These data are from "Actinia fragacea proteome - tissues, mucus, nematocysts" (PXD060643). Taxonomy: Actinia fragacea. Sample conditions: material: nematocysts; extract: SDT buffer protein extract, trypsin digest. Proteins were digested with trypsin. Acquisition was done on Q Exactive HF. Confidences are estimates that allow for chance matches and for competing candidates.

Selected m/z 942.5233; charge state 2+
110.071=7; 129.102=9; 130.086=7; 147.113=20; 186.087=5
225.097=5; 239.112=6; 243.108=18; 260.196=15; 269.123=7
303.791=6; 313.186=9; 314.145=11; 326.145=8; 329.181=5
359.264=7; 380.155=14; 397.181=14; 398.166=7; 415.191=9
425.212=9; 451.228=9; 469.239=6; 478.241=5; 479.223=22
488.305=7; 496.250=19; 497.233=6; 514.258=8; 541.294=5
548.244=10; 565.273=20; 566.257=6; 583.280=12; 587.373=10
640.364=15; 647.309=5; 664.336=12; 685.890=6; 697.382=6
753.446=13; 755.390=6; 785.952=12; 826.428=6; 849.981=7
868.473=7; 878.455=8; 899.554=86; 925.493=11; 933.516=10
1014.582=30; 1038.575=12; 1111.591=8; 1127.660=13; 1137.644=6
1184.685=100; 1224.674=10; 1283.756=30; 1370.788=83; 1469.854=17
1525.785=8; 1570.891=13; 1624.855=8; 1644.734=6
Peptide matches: unknown